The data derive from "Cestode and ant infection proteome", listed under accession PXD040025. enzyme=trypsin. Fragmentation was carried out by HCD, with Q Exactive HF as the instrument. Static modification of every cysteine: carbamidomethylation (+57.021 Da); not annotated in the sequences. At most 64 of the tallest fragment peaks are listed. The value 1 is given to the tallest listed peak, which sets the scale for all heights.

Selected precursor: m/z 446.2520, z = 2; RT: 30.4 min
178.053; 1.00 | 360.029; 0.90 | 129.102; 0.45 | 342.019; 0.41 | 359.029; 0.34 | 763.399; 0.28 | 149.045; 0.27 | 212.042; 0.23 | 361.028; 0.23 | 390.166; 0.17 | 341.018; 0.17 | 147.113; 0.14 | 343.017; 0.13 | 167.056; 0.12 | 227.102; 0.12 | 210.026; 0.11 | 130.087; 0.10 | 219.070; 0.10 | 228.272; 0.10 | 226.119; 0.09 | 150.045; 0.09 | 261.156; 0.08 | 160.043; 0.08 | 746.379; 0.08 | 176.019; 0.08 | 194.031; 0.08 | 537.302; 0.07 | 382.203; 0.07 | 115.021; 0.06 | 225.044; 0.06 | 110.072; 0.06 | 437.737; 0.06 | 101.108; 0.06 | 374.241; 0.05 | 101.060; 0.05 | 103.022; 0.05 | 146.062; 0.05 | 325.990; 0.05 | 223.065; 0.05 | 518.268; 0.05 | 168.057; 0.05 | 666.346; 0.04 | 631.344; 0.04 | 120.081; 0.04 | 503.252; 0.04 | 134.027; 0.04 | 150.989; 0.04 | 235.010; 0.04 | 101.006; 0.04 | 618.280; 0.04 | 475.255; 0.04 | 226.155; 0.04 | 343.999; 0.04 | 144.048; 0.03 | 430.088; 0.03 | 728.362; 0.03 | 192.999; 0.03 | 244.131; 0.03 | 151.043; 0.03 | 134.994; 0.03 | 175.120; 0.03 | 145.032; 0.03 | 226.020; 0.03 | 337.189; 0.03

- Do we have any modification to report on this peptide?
  No reportable modification.

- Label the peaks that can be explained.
  y1 +K (147.113), y2 +N (261.156), y3 +L (374.241), y4 +Y (537.302), y5 +E (666.346), y6 +P (763.399), y6 2+ (382.203), b2 +KP (226.155), b5 +EYL (631.344), y1-H2O (129.102), y1-NH3 (130.087), y2-NH3 (244.131), y6-NH3 (746.379), b3-H2O (337.189), b6-NH3 (728.362), a1 (101.108), p-NH3 2+ (437.737)

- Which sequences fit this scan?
  KPEYLNK
ID confidence: 99%

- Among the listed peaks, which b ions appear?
  b2 and b5.

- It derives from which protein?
  Vitellogenin-3-like (LOC112462905, A0A6J1QVR6, Temnothorax curvispinosus), residues 590 to 596 (not unique: other genes encoding it, 2).

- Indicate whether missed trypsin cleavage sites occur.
  The peptide contains none.

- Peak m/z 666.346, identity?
  The ion observed at m/z 666.346 is y5. It represents the last 5 residues (EYLNK), charge 1+.